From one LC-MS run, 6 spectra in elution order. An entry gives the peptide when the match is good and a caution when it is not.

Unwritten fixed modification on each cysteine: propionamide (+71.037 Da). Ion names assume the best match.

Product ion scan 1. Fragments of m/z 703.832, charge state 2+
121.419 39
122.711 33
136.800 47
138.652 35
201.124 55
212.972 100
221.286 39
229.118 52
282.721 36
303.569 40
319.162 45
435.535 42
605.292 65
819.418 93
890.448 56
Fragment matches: y3 at 319.162, y7 at 605.292, y9 at 819.418, y10 at 890.448, b2 at 229.118, a2 at 201.124
Best candidate: VENCATLSGAAN[Deamidated]GK
ID confidence: 0.80
Could also be: none
Measured neutral mass: 1405.649 Da

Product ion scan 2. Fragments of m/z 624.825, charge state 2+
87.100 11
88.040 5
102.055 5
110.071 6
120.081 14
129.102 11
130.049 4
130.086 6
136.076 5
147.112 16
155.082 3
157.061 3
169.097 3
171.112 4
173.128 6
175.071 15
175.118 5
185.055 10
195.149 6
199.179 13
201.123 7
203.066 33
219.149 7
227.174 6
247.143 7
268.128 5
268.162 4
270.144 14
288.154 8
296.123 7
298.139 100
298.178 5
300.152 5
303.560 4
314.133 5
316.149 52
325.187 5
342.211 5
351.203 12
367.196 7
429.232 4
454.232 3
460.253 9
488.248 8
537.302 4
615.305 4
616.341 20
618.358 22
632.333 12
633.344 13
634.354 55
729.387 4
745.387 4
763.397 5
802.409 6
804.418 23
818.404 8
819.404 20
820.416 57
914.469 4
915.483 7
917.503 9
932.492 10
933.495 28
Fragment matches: y1 at 147.112, y3 at 351.203, y6 at 634.354, y7 at 763.397, y8 at 820.416, y9 at 933.495, b2 at 203.066, b3 at 316.149, b4 at 429.232, y1-H2O at 129.102, y1-NH3 at 130.086, y7-H2O at 745.387, y8-H2O at 802.409, y9-H2O at 915.483, b2-H2O at 185.055, b3-H2O at 298.139, a1 at 88.040, a2 at 175.071, a3 at 288.154, int. LG at 171.112, int. SL-CO at 173.128, int. LL-CO at 199.179, int. SL at 201.123, int. LL at 227.174, int. LGE at 300.152, int. P[Oxidation]GLGF at 488.248, immonium E at 102.055, immonium F at 120.081
Best candidate: DSLLGEP[Oxidation]GLGFK
ID confidence: 0.45
Could also be: none
Measured neutral mass: 1247.635 Da

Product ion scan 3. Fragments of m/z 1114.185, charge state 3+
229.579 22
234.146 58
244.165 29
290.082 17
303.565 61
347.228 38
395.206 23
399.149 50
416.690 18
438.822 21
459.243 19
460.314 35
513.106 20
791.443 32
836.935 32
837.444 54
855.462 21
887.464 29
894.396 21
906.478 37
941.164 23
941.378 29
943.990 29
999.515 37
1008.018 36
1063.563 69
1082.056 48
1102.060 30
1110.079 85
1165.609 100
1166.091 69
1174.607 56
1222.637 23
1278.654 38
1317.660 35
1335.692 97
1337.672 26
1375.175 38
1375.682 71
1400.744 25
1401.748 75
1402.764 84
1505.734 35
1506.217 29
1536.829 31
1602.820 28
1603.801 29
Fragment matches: y2 at 234.146, y3 at 347.228, y4 at 460.314, y11 at 1063.563, y14 at 1278.654, y15 at 1335.692, y18++ at 836.935, y19++ at 887.464, y20++ at 943.990, y21++ at 1008.018, y23++ at 1110.079, y24++ at 1174.607, y27++ at 1375.682, y29++ at 1506.217, y15-H2O at 1317.660, y21-NH3++ at 999.515, y24-H2O++ at 1165.609, y24-NH3++ at 1166.091, y25-NH3++ at 1222.637, b4-H2O at 399.149, int. CD at 290.082, int. HSLG at 395.206
Best candidate: EAESCDCLQ[Deamidated]GFQLTHSLGGGTGSGMGTLLISK
ID confidence: 0.80
Could also be: EAESCDCLQGFQ[Deamidated]LTHSLGGGTGSGMGTLLISK (0.05)
Localization is not certain.
Measured neutral mass: 3339.533 Da

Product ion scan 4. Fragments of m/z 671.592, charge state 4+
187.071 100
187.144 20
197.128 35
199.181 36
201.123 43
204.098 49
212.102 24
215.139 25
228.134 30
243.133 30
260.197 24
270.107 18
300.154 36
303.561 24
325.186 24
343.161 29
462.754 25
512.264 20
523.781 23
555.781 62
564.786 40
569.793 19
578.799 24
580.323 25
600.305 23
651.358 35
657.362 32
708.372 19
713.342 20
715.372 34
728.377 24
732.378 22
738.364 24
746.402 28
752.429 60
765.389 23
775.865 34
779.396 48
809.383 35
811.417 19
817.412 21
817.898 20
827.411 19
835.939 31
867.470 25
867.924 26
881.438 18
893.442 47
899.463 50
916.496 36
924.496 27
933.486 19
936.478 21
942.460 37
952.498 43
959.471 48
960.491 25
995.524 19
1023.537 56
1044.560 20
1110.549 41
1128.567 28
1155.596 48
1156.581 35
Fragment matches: y2 at 204.098, y7 at 713.342, y9 at 959.471, y11 at 1155.596, b2 at 187.071, b3 at 300.154, b7 at 752.429, b8 at 899.463, b10 at 1128.567, b10++ at 564.786, b17++ at 936.478, y11-NH3++ at 569.793, b10-H2O at 1110.549, b10-H2O++ at 555.781, int. PNL at 325.186, int. PVFVH at 580.323, int. PVFVHA at 651.358
Best candidate: DAIKPNLM[Oxidation]QTLEGTPVFVHAGPFAN
ID confidence: 0.90
Could also be: none
Modified residues: oxidation on M8
Monoisotopic mass: 2682.3476 Da
Measured neutral mass: 2682.339 Da
Peptide ends: one end was not made by the enzyme

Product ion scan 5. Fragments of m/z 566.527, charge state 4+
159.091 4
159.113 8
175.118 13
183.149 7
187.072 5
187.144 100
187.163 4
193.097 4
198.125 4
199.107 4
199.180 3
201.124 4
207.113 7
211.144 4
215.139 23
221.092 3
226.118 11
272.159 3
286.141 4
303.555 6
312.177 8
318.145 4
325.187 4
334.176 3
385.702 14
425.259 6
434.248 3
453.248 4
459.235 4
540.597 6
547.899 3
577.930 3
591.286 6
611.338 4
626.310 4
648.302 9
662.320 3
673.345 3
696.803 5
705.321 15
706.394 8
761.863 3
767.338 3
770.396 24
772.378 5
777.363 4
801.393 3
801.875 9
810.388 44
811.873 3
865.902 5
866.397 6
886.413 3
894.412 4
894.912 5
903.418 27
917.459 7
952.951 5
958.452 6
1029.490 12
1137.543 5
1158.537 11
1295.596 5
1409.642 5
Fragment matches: y1 at 175.118, y2 at 312.177, y3 at 425.259, y4 at 611.338, y6 at 958.452, y7 at 1029.490, y8 at 1158.537, y9 at 1295.596, y9++ at 648.302, y10 at 1409.642, y10++ at 705.321, y11++ at 761.863, y12++ at 810.388, y12+++ at 540.597, y14++ at 903.418, y15++ at 952.951, b2 at 215.139, b3 at 272.159, y10-NH3++ at 696.803, y12-H2O++ at 801.393, y12-NH3++ at 801.875, y13-H2O++ at 865.902, y13-NH3++ at 866.397, y14-H2O++ at 894.412, y14-NH3++ at 894.912, b7-H2O at 626.310, a2 at 187.144, int. PI-CO at 183.149, int. GE at 187.072, int. PI at 211.144, int. VGE at 286.141, int. PIN at 325.187, int. PINHE at 591.286, int. PINHEA at 662.320, immonium W at 159.091
Best candidate: TLGSVGEPINHEAW[Dioxidation]EWLHR
ID confidence: 0.40
Could also be: TLGSVGEPINHEAWEW[Dioxidation]LHR (0.35)
Localization is not certain.
Measured neutral mass: 2262.079 Da

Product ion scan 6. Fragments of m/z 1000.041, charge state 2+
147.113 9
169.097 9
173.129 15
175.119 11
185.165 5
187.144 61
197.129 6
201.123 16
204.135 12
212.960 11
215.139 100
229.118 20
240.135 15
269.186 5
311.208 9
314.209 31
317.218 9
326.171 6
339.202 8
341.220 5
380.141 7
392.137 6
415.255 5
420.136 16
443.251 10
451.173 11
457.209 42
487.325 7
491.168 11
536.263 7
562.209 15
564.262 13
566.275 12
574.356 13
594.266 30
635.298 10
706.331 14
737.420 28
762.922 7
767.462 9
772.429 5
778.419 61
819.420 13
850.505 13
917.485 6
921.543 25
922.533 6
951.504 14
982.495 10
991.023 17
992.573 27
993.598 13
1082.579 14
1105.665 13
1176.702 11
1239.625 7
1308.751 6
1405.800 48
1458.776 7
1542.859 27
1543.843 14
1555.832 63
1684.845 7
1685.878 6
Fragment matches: y1 at 175.119, y7 at 767.462, y9 at 1082.579, y11 at 1308.751, y12 at 1405.800, y13 at 1542.859, y16++ at 951.504, b4 at 457.209, b5 at 594.266, b8 at 917.485, y13-H2O++ at 762.922, a5 at 566.275, prec-H2O++ at 991.023
Best candidate: PPFDHPLIWEGHVSLVR
ID confidence: 0.80
Could also be: none
Measured neutral mass: 1998.067 Da

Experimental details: Sample source (organism): Bos taurus. Sample conditions: strain: German Holstein; material: kidney cortex and medulla; medium: total mixed ration, 15% crude protein. The digest was prepared with trypsin. The instrument in this experiment was Q Exactive HF.